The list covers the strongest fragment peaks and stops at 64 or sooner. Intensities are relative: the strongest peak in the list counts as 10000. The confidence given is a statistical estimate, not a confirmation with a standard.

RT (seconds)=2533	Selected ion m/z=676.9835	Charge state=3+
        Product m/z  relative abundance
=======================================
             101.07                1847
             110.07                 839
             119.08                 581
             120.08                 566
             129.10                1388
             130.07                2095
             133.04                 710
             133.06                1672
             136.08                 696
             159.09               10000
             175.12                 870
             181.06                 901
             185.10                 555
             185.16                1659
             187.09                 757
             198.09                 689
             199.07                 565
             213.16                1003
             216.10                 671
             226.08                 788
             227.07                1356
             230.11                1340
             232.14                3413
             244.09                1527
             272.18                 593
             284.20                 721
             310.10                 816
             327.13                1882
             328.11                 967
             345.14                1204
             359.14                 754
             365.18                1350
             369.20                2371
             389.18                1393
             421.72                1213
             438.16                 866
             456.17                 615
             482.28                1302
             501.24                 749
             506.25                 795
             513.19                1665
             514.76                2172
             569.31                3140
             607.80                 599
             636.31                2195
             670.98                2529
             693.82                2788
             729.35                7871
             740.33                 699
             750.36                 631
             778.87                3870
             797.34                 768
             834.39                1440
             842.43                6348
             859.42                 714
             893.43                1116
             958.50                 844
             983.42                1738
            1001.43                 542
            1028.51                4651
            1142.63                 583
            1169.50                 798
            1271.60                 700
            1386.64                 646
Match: QDTQGLDGWWLC(cam)SLHGR (0.99)
PTMs: carbamidomethylation on C12; Formula: C88H129N27O27S; Calculated monoisotopic mass: 2027.9272 Da; Precursor error: +0.7 ppm; Share of listed intensity explained: 81%; Cleavages seen: 15 of 16; From protein: Breast cancer anti-estrogen resistance protein 1 (BCAR1, P56945); Position in protein: 35-51; Measured neutral mass: 2027.929 Da; Residues the ladder does not order: Q1-D2
Marked peaks: {"175.12": "y1", "232.14": "y2", "369.20": "y3", "185.10": "y3++", "482.28": "y4", "569.31": "y5", "729.35": "y6", "365.18": "y6++", "842.43": "y7", "421.72": "y7++", "1028.51": "y8", "514.76": "y8++", "607.80": "y9++", "1271.60": "y10", "636.31": "y10++", "1386.64": "y11", "693.82": "y11++", "750.36": "y12++", "778.87": "y13++", "893.43": "y15++", "244.09": "b2", "345.14": "b3", "1001.43": "b9", "506.25": "y8-NH3++", "834.39": "y14-NH3++", "226.08": "b2-H2O", "227.07": "b2-NH3", "327.13": "b3-H2O", "328.11": "b3-NH3", "456.17": "b4-NH3", "513.19": "b5-NH3", "740.33": "b7-H2O", "797.34": "b8-H2O", "983.42": "b9-H2O", "1169.50": "b10-H2O", "101.07": "a1", "216.10": "a2", "670.98": "precursor-H2O+++", "230.11": "internal-TQ", "359.14": "internal-DGW", "110.07": "imm(H)", "133.04": "imm(C(cam))", "159.09": "imm(W)"}

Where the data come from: Source species: Homo sapiens. Recorded for this sample: strain: HUVEC; material: endothelial cell lysate immunoprecipitate; treatment: VEGF; time: 60 min; method: nanoLC-MS/MS Q Exactive, label-free DDA. The peptide ions were fragmented by HCD.